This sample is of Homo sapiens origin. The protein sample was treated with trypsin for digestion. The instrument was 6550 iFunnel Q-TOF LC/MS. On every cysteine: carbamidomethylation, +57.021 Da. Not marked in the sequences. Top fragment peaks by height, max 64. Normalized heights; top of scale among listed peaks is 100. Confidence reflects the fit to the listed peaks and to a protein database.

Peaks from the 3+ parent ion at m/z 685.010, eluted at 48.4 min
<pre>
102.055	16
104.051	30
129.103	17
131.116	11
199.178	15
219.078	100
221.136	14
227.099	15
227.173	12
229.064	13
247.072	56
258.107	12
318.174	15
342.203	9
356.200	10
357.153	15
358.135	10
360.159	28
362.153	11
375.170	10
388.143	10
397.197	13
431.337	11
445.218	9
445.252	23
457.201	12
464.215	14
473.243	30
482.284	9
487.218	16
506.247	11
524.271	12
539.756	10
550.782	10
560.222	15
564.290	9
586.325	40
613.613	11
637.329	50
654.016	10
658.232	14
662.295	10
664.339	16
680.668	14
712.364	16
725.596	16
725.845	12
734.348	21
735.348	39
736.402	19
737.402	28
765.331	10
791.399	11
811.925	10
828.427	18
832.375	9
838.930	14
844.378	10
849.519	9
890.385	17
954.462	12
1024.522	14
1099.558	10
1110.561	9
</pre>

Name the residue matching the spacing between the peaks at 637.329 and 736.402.
The distance between the peaks is 99.073, which fits the residue mass of valine (V), 99.068.

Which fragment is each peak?
y3 +NGK at 318.174, y6 +GVY at 637.329, y7 +V at 736.402, y9 +SM at 954.462, y10++ +G at 506.247, y11 +V at 1110.561, y14++ +PEM at 734.348, b2 +DM at 247.072, b3 +I at 360.159, b4 +I at 473.243, b5 +L at 586.325, b10 at 1099.558, y1-H2O at 129.103, y4-NH3 at 464.215, y14-NH3++ at 725.845, y16-NH3++ at 838.930, b2-H2O at 229.064, b9-H2O at 1024.522, a2 at 219.078, int II-CO at 199.178, int II at 227.173, int MVGS at 375.170, E immonium at 102.055, M immonium at 104.051

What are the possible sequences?
DMIILPEMVGSMVGVYNGK [99%]